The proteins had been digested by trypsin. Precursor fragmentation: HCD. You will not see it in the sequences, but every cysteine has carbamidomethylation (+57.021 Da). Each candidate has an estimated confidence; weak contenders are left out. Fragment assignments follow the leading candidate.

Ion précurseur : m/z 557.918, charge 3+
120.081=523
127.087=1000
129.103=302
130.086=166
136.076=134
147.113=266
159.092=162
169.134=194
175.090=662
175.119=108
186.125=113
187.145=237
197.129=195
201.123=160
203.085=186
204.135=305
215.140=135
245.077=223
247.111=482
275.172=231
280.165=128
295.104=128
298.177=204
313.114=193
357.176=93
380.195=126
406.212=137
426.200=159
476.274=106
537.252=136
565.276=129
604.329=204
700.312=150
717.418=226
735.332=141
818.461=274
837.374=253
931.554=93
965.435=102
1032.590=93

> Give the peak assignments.
ion	m/z
y1 +K	147.113
y2 +G	204.135
y3 +A	275.172
y4 +M	406.212
y5 +M	537.252
y6 +Y	700.312
y7 +H	837.374
y8 +Q	965.435
y12^2	735.332
b2 +AM	203.085
y1-H2O	129.103
y1-NH3	130.086
y2-H2O	186.125
a2	175.090
F immonium	120.081
Y immonium	136.076

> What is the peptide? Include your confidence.
AMEDLFQHYMMAGK [0.99]

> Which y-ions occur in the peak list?
y1, y2, y3, y4, y5, y6, y7, y8 and y12.

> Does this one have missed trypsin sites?
No.

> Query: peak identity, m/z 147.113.
You are looking at y1 at m/z 147.113, which corresponds to the last residue (K), charge 1+.